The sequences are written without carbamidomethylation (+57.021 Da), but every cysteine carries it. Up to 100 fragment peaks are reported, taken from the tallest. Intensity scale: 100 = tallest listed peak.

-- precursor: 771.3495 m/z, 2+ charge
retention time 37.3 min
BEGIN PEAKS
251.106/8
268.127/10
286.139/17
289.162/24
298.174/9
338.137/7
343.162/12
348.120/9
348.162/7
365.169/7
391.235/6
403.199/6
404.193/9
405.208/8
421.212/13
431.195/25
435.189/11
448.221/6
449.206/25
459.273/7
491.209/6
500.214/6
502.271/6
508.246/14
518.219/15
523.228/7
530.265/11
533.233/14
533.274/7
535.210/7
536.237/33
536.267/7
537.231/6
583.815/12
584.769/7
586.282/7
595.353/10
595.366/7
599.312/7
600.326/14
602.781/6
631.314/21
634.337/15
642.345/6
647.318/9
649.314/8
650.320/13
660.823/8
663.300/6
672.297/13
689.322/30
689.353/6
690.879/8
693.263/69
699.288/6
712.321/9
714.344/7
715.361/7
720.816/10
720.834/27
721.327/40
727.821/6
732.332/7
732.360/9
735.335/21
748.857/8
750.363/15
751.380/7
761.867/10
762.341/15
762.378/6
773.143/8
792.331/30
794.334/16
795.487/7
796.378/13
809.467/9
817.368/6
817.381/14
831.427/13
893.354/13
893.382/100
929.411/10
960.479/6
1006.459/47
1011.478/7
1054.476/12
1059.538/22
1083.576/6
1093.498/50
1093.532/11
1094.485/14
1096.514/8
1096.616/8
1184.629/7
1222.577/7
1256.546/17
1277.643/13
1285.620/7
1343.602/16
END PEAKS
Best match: TPSYSLTVCEDNR
ID confidence: almost certain
Close rivals: none close
Chemical formula: C63H100N18O25S
Precursor error: +1.1 ppm
Matched intensity: 47%
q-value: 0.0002
Measured neutral mass: 1540.684 Da
Peak labels: 289.162 -> y2 +NR | 404.193 -> y3 +D | 533.233 -> y4 +E | 693.263 -> y5 +C | 792.331 -> y6 +V | 893.382 -> y7 +T | 1006.459 -> y8 +L | 1093.498 -> y9 +S | 1256.546 -> y10 +Y | 1343.602 -> y11 +S | 672.297 -> y11++ | 720.816 -> y12++ +P | 286.139 -> b3 +TPS | 449.206 -> b4 +Y | 536.237 -> b5 +S | 649.314 -> b6 +L | 750.363 -> b7 +T | 663.300 -> y11-H2O++ | 712.321 -> y12-NH3++ | 268.127 -> b3-H2O | 431.195 -> b4-H2O | 518.219 -> b5-H2O | 631.314 -> b6-H2O | 732.360 -> b7-H2O | 831.427 -> b8-H2O | 762.341 -> p-H2O++ | 338.137 -> internal SYS | 435.189 -> internal PSYS

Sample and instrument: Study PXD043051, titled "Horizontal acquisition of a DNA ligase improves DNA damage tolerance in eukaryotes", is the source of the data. Sample: Adineta vaga. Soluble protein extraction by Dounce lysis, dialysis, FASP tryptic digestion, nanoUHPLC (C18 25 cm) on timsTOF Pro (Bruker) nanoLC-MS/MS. Conditions of this sample: material: whole animal soluble protein extract. The digestion used trypsin. Measurements were performed with timsTOF Pro as the instrument.